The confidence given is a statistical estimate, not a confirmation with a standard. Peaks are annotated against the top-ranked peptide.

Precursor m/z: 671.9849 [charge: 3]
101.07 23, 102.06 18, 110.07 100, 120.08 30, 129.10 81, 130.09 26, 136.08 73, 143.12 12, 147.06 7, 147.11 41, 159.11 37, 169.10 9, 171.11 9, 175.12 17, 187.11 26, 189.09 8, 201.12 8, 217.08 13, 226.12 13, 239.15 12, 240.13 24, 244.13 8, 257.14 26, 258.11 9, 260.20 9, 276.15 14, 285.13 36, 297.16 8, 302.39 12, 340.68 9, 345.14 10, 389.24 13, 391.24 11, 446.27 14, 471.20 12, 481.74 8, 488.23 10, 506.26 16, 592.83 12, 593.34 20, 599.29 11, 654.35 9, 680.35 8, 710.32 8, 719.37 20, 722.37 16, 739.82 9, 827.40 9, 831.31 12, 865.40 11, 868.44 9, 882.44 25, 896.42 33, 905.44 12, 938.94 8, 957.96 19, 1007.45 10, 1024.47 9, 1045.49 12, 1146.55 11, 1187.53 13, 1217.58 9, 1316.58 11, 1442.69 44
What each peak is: immonium Q = 101.07, immonium E = 102.06, immonium H = 110.07, immonium F = 120.08, y1-H2O = 129.10, y1-NH3 = 130.09, immonium Y = 136.08, y1 = 147.11, int. DK = 244.13, a2 = 257.14, y2 = 276.15, b2 = 285.13, b6-H2O++ = 340.68, y3 = 389.24, b4 = 471.20, y5 = 593.34, b5 = 599.29, b6-H2O = 680.35, y6 = 722.37, b12++ = 739.82, b7 = 827.40, y14++ = 865.40, y7 = 896.42, y15++ = 938.94, y8-NH3 = 1007.45, y8 = 1024.47, y9 = 1187.53, y10 = 1316.58
Top hit: HFADKVEYQC[+71.0371]EGFLEK
Confidence: 0.90
PTMs: propionamide on C10; Elemental formula: C91H132N22O28S; Precursor mass error: +1.3 ppm; Intensity explained: 57%; Bonds covered: 14 of 15; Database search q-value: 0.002; Neutral mass: 2012.933 Da; Order not shown by the fragments: A3-D4

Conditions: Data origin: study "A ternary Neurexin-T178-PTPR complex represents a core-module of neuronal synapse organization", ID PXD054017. Species in the dataset: Mus musculus and Rattus norvegicus. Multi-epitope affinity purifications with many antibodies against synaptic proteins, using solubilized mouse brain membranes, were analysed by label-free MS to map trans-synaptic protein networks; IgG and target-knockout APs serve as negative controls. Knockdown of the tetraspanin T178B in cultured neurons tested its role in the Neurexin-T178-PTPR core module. The sample: material: brain membrane fraction; treatment: none (input membranes); method: Q Exactive HF-X, HCD top25. Cleavage enzyme: trypsin. Fragmentation method: HCD.